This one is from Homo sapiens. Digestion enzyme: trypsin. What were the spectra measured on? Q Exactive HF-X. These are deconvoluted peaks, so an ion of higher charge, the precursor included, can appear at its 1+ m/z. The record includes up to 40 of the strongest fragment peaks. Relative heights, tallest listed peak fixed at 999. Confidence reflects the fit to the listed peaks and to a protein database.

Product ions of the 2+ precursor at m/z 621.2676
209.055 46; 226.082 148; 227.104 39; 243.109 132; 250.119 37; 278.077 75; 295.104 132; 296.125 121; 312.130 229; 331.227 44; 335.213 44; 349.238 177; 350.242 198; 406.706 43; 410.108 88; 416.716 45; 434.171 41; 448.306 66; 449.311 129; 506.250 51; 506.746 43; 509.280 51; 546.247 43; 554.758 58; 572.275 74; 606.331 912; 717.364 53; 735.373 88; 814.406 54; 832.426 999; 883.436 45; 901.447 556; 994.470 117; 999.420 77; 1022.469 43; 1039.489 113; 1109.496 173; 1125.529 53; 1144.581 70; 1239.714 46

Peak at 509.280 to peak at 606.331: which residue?
The peaks are 97.051 apart, matching proline (P) with residue mass 97.053.

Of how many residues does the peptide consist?
Residues: 11.

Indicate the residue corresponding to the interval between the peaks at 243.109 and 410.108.
Gap 166.999: serine (S) with phosphorylation, residue mass 166.998.

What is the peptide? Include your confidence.
1. NQS[+79.9663]PEPSSGPR[+6.0201]	near certain, 99%

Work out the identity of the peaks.
832.43 -> y8, 606.33 -> y6, 901.45 -> y9-H3PO4, 312.13 -> b3-H3PO4, 226.08 -> b2-NH3, 243.11 -> b2, 735.37 -> y7, 410.11 -> b3, 999.42 -> y9, 572.28 -> precursor-H3PO4^2, 717.36 -> y7-H2O, 509.28 -> y5, 416.72 -> y8^2, 335.21 -> y3, 227.10 -> int(PE)

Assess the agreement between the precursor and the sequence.
Taking 621.2663 as the calculated m/z, the error equals +2.1 ppm.

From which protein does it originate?
Raftlin (RFTN1, Q14699), residues 218 to 228.

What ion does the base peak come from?
That's y8 at m/z 832.426, in other words the last 8 residues (PEPSSGPR), charge 1+.